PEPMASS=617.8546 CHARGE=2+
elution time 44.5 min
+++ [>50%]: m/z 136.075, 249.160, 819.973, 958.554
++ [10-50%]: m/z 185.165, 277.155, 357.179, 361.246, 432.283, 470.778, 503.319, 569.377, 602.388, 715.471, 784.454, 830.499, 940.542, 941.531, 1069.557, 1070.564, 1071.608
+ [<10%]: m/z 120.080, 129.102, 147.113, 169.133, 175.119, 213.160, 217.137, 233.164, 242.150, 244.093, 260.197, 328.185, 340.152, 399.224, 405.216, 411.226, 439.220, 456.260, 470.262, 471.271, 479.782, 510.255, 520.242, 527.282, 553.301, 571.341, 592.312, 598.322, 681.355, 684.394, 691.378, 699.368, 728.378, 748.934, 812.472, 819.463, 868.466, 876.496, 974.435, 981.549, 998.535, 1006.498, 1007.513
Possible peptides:
* YIQDIVAATLK (0.99)
PTMs: none; Formula: C57H95N13O17; Explained intensity: 67%; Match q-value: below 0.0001; Source protein: Aldehyde oxidase 1 (Aox1, O54754); Location: 775-785; Species: Mus musculus; Precursor neutral mass: 1233.695 Da
Interpreted peaks: 249.160 = a2, 958.554 = y9, 136.075 = immonium Y, 830.499 = y8, 602.388 = y6, 503.319 = y5, 941.531 = y9-17, 470.778 = y9-18^2, 185.165 = int IV-28, 277.155 = b2, 715.471 = y7, 432.283 = y4, 361.246 = y3, 940.542 = y9-18, 357.179 = int IQD, 244.093 = int QD, 213.160 = int IV, 520.242 = b4, 147.113 = y1, 242.150 = int IQ, 260.197 = y2, 129.102 = y1-18, 405.216 = b3, 399.224 = int DIVA, 328.185 = int DIV, 470.262 = int IQDI, 471.271 = y9-17^2, 479.782 = y9^2

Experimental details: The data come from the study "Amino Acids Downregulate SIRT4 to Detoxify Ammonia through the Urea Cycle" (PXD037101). The sample analysed here came from Mus musculus. Sample conditions: material: liver; extract: carbamyl-lysine peptide immunoenrichment. Cleaved with trypsin. Instrument: Orbitrap Fusion Lumos (fragmentation by HCD).